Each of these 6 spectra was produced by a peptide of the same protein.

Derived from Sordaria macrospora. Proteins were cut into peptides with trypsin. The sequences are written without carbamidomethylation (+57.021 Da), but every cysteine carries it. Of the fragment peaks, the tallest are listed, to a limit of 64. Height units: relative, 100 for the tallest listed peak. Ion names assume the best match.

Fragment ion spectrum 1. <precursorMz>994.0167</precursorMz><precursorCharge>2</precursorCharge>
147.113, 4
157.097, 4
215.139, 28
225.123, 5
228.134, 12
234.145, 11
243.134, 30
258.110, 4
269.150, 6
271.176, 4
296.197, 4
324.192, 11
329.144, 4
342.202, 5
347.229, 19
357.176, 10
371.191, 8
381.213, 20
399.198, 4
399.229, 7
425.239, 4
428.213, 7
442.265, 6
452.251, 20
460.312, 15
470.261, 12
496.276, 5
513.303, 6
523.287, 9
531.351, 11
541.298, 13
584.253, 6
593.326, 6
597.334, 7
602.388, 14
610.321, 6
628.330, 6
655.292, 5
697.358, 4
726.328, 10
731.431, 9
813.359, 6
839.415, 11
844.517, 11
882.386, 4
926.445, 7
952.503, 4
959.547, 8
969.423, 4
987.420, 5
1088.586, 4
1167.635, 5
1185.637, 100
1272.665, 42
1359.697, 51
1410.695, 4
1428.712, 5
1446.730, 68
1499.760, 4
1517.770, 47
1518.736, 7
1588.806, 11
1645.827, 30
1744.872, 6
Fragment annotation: 147.113 is y1 +K, 234.145 is y2 +S, 347.229 is y3 +L, 460.312 is y4 +I, 531.351 is y5 +A, 602.388 is y6 +A, 731.431 is y7 +E, 844.517 is y8 +L, 959.547 is y9 +D, 1088.586 is y10 +E, 1185.637 is y11 +P, 593.326 is y11++, 1272.665 is y12 +S, 1359.697 is y13 +S, 1446.730 is y14 +S, 1517.770 is y15 +A, 1588.806 is y16 +A, 1645.827 is y17 +G, 243.134 is b2 +EI, 342.202 is b3 +V, 470.261 is b5 +GA, 541.298 is b6 +A, 628.330 is b7 +S, 1167.635 is y11-H2O, 1428.712 is y14-H2O, 1499.760 is y15-H2O, 225.123 is b2-H2O, 324.192 is b3-H2O, 381.213 is b4-H2O, 452.251 is b5-H2O, 523.287 is b6-H2O, 610.321 is b7-H2O, 697.358 is b8-H2O, 215.139 is a2, 442.265 is a5, 513.303 is a6, 157.097 is int(VG), 228.134 is int(VGA), 584.253 is int(PEDLE), 655.292 is int(PEDLEA)
Putative peptide: EIVGAASSSPEDLEAAILSK
P(correct): 0.99
Could also be: none in contention

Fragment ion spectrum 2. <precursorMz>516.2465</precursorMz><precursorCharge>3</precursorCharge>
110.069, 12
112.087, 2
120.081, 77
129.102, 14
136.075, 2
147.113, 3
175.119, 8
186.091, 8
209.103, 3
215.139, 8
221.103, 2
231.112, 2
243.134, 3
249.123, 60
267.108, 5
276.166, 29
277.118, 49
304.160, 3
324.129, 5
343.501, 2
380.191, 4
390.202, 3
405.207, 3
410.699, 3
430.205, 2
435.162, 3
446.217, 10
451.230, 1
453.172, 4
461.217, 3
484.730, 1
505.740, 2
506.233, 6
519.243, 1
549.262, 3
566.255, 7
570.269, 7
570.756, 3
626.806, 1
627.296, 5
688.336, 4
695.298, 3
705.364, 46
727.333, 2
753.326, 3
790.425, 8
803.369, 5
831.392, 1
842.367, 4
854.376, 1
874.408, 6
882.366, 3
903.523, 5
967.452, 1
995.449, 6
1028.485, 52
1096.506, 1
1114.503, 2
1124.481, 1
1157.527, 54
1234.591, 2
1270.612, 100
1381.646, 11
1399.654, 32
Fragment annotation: 175.119 is y1 +R, 276.166 is y2 +T, 405.207 is y3 +E, 705.364 is y6 +GSR, 410.699 is y7++ +D, 446.217 is y8++ +A, 1028.485 is y9 +H, 1157.527 is y10 +E, 1270.612 is y11 +I, 1399.654 is y12 +E, 277.118 is b2 +FE, 390.202 is b3 +I, 519.243 is b4 +E, 727.333 is b6 +HA, 842.367 is b7 +D, 688.336 is y6-NH3, 803.369 is y7-NH3, 874.408 is y8-NH3, 505.740 is y9-H2O++, 506.233 is y9-NH3++, 570.756 is y10-NH3++, 626.806 is y11-H2O++, 627.296 is y11-NH3++, 1381.646 is y12-H2O, 249.123 is a2, 209.103 is int(HA), 215.139 is int(EI-CO), 243.134 is int(EI), 267.108 is int(EH), 324.129 is int(HAD), 380.191 is int(IEH), 430.205 is int(GSRE), 451.230 is int(IEHA), 453.172 is int(EHAD), 112.087 is imm R-NH3, 120.081 is imm F
Putative peptide: FEIEHADGSRETR
P(correct): 0.99
Could also be: none in contention

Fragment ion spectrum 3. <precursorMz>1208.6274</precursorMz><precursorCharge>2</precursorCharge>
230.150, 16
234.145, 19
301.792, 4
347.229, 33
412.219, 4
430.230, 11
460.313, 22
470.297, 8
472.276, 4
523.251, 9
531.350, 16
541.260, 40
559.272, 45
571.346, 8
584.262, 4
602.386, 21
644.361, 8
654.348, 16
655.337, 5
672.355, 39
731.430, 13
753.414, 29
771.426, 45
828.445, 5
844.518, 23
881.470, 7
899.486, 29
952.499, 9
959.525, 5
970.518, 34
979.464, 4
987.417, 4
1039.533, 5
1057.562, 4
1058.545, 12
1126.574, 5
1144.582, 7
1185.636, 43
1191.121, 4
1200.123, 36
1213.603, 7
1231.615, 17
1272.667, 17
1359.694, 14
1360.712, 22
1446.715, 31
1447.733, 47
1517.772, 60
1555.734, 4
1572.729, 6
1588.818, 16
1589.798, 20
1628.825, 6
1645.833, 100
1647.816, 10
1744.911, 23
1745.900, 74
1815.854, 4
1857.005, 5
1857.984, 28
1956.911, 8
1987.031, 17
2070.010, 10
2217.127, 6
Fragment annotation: 234.145 is y2 +SK, 347.229 is y3 +L, 460.313 is y4 +I, 531.350 is y5 +A, 602.386 is y6 +A, 731.430 is y7 +E, 844.518 is y8 +L, 1185.636 is y11 +PED, 1272.667 is y12 +S, 1359.694 is y13 +S, 1446.715 is y14 +S, 1517.772 is y15 +A, 1588.818 is y16 +A, 1645.833 is y17 +G, 1744.911 is y18 +V, 1857.984 is y19 +I, 1987.031 is y20 +E, 430.230 is b4, 559.272 is b5 +E, 672.355 is b6 +I, 771.426 is b7 +V, 828.445 is b8 +G, 899.486 is b9 +A, 970.518 is b10 +A, 1057.562 is b11 +S, 1144.582 is b12 +S, 1231.615 is b13 +S, 1572.729 is b16 +PED, 2070.010 is b21, 412.219 is b4-H2O, 541.260 is b5-H2O, 654.348 is b6-H2O, 655.337 is b6-NH3, 753.414 is b7-H2O, 881.470 is b9-H2O, 952.499 is b10-H2O, 1039.533 is b11-H2O, 1126.574 is b12-H2O, 1213.603 is b13-H2O, 644.361 is a6, 1200.123 is prec-NH3++, 230.150 is int(TK), 470.297 is int(KEIV), 472.276 is int(TKEI)
Putative peptide: EATKEIVGAASSSPEDLEAAILSK
P(correct): 0.99
Could also be: none in contention

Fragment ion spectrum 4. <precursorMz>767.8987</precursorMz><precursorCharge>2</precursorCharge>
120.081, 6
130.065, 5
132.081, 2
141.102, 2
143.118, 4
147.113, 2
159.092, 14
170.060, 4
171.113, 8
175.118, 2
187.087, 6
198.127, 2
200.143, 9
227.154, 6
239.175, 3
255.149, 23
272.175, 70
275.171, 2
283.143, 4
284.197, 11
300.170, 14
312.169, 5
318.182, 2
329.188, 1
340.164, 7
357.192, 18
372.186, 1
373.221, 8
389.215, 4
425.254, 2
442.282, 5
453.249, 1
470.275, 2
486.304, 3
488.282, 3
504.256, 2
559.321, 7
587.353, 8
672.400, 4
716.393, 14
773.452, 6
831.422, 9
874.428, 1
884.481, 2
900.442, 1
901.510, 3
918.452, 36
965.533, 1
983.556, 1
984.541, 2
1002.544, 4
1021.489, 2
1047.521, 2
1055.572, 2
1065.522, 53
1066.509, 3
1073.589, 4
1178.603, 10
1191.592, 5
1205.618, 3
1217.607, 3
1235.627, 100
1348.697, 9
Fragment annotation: 175.118 is y1 +R, 272.175 is y2 +P, 373.221 is y3 +T, 486.304 is y4 +I, 587.353 is y5 +T, 716.393 is y6 +E, 831.422 is y7 +D, 918.452 is y8 +S, 1065.522 is y9 +F, 1178.603 is y10 +L, 1235.627 is y11 +G, 1348.697 is y12 +I, 300.170 is b2 +WI, 357.192 is b3 +G, 470.275 is b4 +L, 900.442 is y8-H2O, 1047.521 is y9-H2O, 1217.607 is y11-H2O, 442.282 is a4, 318.182 is int(GLF), 120.081 is imm F, 159.092 is imm W
Putative peptide: WIGLFSDETITPR
P(correct): 0.99
Could also be: none in contention
Apparently also in the isolation window: VALVTGGGTGIGLMATQTLAVNGAK [z=3] - 147.113 is y1, 171.113 is b2, 275.171 is y3, 284.197 is b3, 389.215 is y4, 488.282 is y5, 559.321 is y6, 672.400 is y7, 773.452 is y8, 901.510 is y9, 983.556 is b12, 1073.589 is y11

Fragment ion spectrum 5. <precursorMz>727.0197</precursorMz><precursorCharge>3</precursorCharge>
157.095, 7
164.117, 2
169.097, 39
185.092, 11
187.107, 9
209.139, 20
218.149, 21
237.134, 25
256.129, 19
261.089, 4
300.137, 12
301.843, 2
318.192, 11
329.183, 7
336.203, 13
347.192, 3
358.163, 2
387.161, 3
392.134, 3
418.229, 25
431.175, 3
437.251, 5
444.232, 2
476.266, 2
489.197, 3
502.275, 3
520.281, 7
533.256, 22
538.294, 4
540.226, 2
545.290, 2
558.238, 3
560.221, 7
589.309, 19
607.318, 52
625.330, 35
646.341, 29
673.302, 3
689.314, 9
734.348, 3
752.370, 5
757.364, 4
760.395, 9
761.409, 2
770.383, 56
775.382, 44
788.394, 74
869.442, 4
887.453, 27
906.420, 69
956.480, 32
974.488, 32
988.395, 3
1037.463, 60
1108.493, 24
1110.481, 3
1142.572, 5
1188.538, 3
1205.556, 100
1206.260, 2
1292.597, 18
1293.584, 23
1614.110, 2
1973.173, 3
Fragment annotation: 218.149 is y2 +AK, 347.192 is y3 +E, 418.229 is y4 +A, 533.256 is y5 +D, 646.341 is y6 +L, 775.382 is y7 +E, 906.420 is y8 +M, 1037.463 is y9 +M, 1108.493 is y10 +A, 1205.556 is y11 +P, 1292.597 is y12 +S, 237.134 is b2 +HV, 336.203 is b3 +V, 437.251 is b4 +T, 538.294 is b5 +T, 625.330 is b6 +S, 788.394 is b7 +Y, 887.453 is b8 +V, 444.232 is b8++, 974.488 is b9 +S, 1142.572 is b11 +PA, 329.183 is y3-H2O, 757.364 is y7-H2O, 1188.538 is y11-NH3, 318.192 is b3-H2O, 520.281 is b5-H2O, 607.318 is b6-H2O, 770.383 is b7-H2O, 869.442 is b8-H2O, 956.480 is b9-H2O, 209.139 is a2, 760.395 is a7, 157.095 is int(SP-CO), 169.097 is int(PA), 185.092 is int(SP), 187.107 is int(VS), 256.129 is int(SPA), 261.089 is int(ME), 300.137 is int(PAM), 358.163 is int(ELD), 431.175 is int(PAMM), 560.221 is int(PAMME), 673.302 is int(PAMMEL)
Putative peptide: HVVTTSYVSPAMMELDAEAK
P(correct): 0.99
Could also be: none in contention

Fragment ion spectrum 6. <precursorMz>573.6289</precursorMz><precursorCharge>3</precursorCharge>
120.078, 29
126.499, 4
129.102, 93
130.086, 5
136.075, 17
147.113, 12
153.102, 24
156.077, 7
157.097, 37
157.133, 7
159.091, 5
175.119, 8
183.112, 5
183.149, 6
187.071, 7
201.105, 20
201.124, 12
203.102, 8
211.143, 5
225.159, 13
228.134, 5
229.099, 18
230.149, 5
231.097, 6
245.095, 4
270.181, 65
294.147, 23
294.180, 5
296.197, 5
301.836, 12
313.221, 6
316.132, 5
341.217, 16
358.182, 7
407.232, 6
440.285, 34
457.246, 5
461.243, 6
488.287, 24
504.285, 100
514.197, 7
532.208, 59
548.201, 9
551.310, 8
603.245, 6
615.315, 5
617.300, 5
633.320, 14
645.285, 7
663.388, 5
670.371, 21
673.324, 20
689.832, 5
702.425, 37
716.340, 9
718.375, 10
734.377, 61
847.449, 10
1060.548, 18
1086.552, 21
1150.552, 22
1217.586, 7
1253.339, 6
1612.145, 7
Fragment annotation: 147.113 is y1 +K, 294.147 is y2 +M(ox), 407.232 is y3 +L, 504.285 is y4 +P, 633.320 is y5 +E, 734.377 is y6 +T, 847.449 is y7 +I, 1150.552 is y10 +STD, 689.832 is y12++ +PM, 157.097 is b2 +GV, 270.181 is b3 +L, 341.217 is b4 +A, 1086.552 is b11, 130.086 is y1-NH3, 230.149 is y2-CH4SO, 440.285 is y4-CH4SO, 615.315 is y5-H2O, 716.340 is y13-H2O++, 129.102 is a2, 313.221 is a4, 183.149 is int(PL-CO), 201.105 is int(PM-CO), 203.102 is int(TE-CO), 211.143 is int(PL), 229.099 is int(PM), 231.097 is int(TE), 316.132 is int(PMS), 358.182 is int(PLM(ox)), 532.208 is int(PMSTD)
Putative peptide: GVLAPMSTDITEPLM(ox)K
P(correct): 0.99
Could also be: none in contention

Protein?
Saccharopine dehydrogenase [NADP(+), L-glutamate-forming] (SMACR_02595, A0A8S9A061).

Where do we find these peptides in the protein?
HVVTTSYVSPAMMELDAEAK (87-106), EATKEIVGAASSSPEDLEAAILSK (273-296), EIVGAASSSPEDLEAAILSK (277-296), WIGLFSDETITPR (314-326), FEIEHADGSRETR (357-369), GVLAPMSTDITEPLMK (409-424).

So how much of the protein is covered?
86 of 440 residues covered (20%).